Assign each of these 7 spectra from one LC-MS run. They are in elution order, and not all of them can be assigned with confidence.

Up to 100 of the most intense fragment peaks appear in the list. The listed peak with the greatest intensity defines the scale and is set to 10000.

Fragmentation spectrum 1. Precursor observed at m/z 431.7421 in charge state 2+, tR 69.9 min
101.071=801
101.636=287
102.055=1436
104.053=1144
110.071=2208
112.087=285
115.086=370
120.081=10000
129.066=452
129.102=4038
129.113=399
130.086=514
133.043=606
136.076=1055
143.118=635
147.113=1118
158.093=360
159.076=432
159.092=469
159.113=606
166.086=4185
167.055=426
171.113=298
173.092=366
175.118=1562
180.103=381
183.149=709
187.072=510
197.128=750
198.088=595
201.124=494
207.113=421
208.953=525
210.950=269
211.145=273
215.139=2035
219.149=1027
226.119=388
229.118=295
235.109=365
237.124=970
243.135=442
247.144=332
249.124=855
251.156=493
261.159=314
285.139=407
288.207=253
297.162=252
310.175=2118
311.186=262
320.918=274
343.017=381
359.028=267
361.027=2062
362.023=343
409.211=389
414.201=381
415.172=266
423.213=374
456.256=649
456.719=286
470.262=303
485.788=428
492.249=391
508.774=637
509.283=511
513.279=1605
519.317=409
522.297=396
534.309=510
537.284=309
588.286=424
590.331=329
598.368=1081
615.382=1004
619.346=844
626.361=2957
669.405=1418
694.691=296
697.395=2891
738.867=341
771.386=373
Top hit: IEINRAF [0.75]
Observed mass: 861.470 Da
Identified fragments:
102.055  imm E
112.087  imm R-NH3
120.081  imm F
129.113  imm R
166.086  y1
215.139  a2
237.124  y2
243.135  b2
470.262  b4
513.279  internal EINR
598.368  a5
626.361  b5
669.405  a6
697.395  b6

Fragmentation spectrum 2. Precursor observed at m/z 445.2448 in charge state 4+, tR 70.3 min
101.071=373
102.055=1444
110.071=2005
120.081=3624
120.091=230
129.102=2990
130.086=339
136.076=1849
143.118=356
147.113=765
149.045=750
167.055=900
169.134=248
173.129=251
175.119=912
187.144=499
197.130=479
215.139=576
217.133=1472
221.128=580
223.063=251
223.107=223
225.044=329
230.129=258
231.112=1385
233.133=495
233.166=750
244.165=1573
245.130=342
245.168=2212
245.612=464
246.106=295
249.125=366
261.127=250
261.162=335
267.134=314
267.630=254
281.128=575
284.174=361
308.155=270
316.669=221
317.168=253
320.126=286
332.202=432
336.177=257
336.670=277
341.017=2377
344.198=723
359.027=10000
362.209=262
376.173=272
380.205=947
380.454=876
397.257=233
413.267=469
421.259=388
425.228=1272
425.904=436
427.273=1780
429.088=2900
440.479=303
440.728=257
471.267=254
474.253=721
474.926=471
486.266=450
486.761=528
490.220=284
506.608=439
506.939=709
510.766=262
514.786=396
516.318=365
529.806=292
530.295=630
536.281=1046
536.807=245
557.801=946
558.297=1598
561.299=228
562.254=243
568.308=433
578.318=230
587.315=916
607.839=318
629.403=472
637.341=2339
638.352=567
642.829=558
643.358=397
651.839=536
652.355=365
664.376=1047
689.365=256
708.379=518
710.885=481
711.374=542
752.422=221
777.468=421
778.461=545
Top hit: ITFLEDGETKFVLHK at M+1 [0.95]
Matched intensity: 22%; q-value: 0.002; Observed mass: 1776.950 Da (M+1 peak)
Identified fragments:
102.055  imm E
110.071  imm H
120.081  imm F
129.102  y1-H2O
130.086  y1-NH3
147.113  y1
187.144  a2
197.130  b2-H2O
215.139  b2
284.174  y2
344.198  b3-H2O
362.209  b3
397.257  y3
440.728  prec-NH3(4+)
529.806  y9(2+)
578.318  y10-H2O(2+)
587.315  y10(2+)
642.829  y11-H2O(2+)
651.839  y11(2+)
708.379  y12(2+)

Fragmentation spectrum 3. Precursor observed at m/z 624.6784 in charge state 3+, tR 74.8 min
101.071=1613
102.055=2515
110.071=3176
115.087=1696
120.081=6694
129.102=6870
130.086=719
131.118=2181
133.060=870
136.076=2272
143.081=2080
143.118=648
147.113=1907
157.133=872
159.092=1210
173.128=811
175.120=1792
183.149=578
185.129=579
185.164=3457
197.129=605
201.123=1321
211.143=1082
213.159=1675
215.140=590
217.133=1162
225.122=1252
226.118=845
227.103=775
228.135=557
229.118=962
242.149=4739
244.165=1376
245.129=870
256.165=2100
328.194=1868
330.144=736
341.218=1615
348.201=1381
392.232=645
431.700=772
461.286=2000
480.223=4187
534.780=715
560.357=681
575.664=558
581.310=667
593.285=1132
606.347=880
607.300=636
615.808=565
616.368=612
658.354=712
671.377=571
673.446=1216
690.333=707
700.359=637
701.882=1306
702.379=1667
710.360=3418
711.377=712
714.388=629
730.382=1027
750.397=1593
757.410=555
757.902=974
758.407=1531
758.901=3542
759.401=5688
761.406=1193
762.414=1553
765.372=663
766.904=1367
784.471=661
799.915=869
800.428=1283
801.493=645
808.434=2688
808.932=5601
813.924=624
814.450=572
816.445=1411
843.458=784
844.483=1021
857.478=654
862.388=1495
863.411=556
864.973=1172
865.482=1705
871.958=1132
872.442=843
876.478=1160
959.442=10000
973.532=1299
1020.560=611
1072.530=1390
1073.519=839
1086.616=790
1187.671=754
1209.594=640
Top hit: AAIVNSQTLEEVARLEK at M+1 [0.85]
Matched intensity: 32%; Observed mass: 1871.013 Da (M+1 peak)
Identified fragments:
101.071  imm Q
102.055  imm E
115.087  a2
129.102  y1-H2O
130.086  y1-NH3
143.081  b2
147.113  y1
256.165  b3
616.368  y5
658.354  y11(2+)
701.882  y12(2+)
702.379  y12(2+) M+1
750.397  y13-NH3(2+)
758.901  y13(2+)
759.401  y13(2+) M+1
799.915  y14-NH3(2+)
808.434  y14(2+)
808.932  y14(2+) M+1
844.483  y7
864.973  y15(2+)
973.532  y8
1086.616  y9
1187.671  y10

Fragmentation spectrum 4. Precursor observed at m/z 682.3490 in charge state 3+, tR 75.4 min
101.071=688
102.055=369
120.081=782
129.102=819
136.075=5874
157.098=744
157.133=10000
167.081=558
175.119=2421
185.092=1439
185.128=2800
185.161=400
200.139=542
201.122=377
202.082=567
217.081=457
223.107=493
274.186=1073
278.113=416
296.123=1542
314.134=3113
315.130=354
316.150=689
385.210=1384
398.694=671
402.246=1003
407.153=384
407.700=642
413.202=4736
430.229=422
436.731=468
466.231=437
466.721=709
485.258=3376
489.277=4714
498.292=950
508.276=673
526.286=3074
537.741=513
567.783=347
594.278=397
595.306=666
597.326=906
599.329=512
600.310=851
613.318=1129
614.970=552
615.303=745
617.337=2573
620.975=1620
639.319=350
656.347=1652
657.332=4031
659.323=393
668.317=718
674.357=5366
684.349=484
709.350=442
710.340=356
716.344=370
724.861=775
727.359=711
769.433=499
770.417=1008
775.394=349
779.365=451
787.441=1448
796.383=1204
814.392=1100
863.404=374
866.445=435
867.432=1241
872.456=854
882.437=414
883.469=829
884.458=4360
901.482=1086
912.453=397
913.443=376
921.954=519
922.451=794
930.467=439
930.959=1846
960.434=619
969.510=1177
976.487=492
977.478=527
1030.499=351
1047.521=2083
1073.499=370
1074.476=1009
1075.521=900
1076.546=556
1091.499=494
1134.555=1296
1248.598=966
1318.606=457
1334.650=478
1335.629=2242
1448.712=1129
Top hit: AIPSEVLSNSYN[Ammonia-loss]LGQSQVR [0.75]
Observed mass: 2044.025 Da
Identified fragments:
101.071  imm Q
102.055  imm E
136.075  imm Y
157.098  internal PS-CO
157.133  a2
167.081  internal PS-H2O
175.119  y1
185.092  internal PS
185.128  b2
201.122  internal LS
202.082  internal SN
217.081  internal SE
274.186  y2
296.123  internal PSE-H2O
314.134  internal PSE
316.150  internal SEV
402.246  y3
413.202  internal PSEV
489.277  y4
526.286  internal PSEVL
567.783  y10(2+)
597.326  b6
599.329  y5-H2O
600.310  y5-NH3
613.318  internal PSEVLS
617.337  y5
620.975  y17(3+)
656.347  y6-H2O
657.332  y6-NH3
668.317  y12(2+)
674.357  y6
716.344  y13-NH3(2+)
724.861  y13(2+)
769.433  y7-H2O
770.417  y7-NH3
787.441  y7
866.445  y8-H2O
867.432  y8-NH3
882.437  y16(2+)
884.458  y8
921.954  y17-H2O(2+)
922.451  y17-NH3(2+)
930.959  y17(2+)
1030.499  y9-NH3
1047.521  y9
1134.555  y10
1248.598  y11
1318.606  y12-NH3
1335.629  y12
1448.712  y13

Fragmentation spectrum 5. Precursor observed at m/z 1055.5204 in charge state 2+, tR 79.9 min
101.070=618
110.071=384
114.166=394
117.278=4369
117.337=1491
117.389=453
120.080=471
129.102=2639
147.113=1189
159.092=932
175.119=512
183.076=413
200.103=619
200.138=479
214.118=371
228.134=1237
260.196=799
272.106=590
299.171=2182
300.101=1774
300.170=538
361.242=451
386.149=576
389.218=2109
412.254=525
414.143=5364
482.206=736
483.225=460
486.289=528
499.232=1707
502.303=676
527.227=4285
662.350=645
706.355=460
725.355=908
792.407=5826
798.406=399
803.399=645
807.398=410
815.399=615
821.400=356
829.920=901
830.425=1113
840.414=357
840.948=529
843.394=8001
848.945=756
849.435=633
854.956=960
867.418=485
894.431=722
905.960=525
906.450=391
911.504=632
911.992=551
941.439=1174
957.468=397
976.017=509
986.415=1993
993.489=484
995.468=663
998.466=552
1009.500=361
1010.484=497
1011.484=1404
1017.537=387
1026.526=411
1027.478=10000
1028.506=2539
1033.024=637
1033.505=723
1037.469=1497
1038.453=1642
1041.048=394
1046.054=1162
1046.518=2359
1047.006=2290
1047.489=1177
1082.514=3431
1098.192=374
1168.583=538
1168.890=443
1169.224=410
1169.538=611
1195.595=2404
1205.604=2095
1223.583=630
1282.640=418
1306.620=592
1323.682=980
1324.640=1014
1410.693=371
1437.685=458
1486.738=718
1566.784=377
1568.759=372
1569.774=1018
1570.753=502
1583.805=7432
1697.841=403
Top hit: C[Pyro-carbamidomethyl]GVNIPYKISTSTNC[Carbamidomethyl]ATIK [0.70]
Observed mass: 2109.026 Da
Identified fragments:
129.102  y1-H2O
147.113  y1
260.196  y2
272.106  a3
300.101  b3
361.242  y3
386.149  a4
389.218  internal PYK
414.143  b4
499.232  a5
502.303  internal IPYK
527.227  b5
662.350  y12(2+)
706.355  y6
792.407  y14(2+)
807.398  y7
848.945  y15(2+)
894.431  y8
905.960  y16(2+)
995.468  y9
1011.484  b9-NH3
1028.506  b9
1046.518  prec-H2O(2+)
1047.006  prec-NH3(2+)
1082.514  y10
1195.595  y11
1323.682  y12
1486.738  y13
1566.784  y14-NH3
1583.805  y14

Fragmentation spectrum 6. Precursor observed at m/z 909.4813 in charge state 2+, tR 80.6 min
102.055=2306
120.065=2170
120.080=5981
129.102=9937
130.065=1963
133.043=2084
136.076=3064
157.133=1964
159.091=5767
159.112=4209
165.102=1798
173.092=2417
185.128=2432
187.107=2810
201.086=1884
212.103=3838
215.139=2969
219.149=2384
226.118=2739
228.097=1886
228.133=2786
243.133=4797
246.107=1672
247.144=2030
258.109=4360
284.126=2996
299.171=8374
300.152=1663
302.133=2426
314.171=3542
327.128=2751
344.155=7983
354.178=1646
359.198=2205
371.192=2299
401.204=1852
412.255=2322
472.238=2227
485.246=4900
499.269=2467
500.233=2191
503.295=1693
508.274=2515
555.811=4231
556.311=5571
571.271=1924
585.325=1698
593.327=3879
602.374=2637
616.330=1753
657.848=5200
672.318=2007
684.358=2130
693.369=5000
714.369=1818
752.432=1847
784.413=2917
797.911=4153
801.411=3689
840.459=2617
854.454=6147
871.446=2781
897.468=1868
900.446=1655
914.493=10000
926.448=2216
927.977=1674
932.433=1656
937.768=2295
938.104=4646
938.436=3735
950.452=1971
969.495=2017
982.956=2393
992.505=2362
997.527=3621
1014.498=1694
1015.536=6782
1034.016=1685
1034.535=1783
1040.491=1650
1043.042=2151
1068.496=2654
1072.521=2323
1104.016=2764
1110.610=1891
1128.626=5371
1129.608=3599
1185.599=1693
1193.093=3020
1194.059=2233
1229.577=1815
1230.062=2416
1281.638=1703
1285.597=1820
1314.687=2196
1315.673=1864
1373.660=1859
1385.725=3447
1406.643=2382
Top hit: SSAIKENAITIGEALEAT [0.99]
Mass error: +3.4 ppm; Matched intensity: 37%; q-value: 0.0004; Observed mass: 1816.948 Da
Identified fragments:
102.055  y1-H2O
120.065  y1
173.092  y2-H2O
228.097  b3-H2O
246.107  b3
258.109  internal GEA
299.171  internal NAI
300.152  internal IGE
302.133  y3-H2O
314.171  internal EAL
371.192  internal IGEA
401.204  internal TIGE
499.269  b10-H2O(2+)
508.274  b10(2+)
555.811  b11-H2O(2+)
556.311  b11-H2O(2+) M+1
593.327  b12(2+)
616.330  b6
657.848  b13(2+)
672.318  y7-H2O
684.358  b14-H2O(2+)
693.369  b14(2+)
801.411  b8
897.468  b9-NH3
914.493  b9
997.527  b10-H2O
1015.536  b10
1110.610  b11-H2O
1128.626  b11
1185.599  y12-NH3
1314.687  b13
1385.725  b14

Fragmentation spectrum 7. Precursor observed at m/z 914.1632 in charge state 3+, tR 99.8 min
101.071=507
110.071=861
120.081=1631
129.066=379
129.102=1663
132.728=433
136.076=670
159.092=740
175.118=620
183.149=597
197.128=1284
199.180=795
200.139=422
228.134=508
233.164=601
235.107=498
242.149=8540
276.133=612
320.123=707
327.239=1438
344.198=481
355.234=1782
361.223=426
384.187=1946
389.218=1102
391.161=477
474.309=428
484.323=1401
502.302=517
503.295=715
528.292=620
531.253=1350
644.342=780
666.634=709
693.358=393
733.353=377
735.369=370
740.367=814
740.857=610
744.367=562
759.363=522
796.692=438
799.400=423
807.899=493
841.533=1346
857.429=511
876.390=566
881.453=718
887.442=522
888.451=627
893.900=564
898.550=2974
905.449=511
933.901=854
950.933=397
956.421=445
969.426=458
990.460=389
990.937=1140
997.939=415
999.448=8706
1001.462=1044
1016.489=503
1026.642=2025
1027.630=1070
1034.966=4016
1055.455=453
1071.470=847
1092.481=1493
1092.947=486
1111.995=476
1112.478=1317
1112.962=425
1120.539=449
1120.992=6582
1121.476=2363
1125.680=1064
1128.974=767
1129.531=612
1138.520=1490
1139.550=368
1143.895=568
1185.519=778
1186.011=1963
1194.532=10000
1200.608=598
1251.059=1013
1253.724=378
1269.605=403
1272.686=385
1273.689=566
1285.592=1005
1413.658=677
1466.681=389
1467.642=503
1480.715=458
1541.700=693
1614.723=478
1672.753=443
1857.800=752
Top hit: VKAGDSSLEELANATQVQGPFLPIVR at M+1 [0.90]
Matched intensity: 21%; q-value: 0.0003; Observed mass: 2739.468 Da (M+1 peak)
Identified fragments:
101.071  imm Q
120.081  imm F
175.118  y1
484.323  y4
693.358  b14(2+)
735.369  b15-NH3(2+)
799.400  b16-NH3(2+)
807.899  b16(2+)
841.533  y7
857.429  b17(2+)
887.442  b9
888.451  b9 M+1
898.550  y8
999.448  b10-NH3
1016.489  b10
1125.680  y10
1200.608  b12
1253.724  y11

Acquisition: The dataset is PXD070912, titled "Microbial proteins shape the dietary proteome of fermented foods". Sample details: material: tempeh; extract: SDS lysate, S-Trap tryptic peptides. Digested with trypsin. The measurements used Orbitrap Exploris 480 as the mass spectrometer and HCD for fragmentation.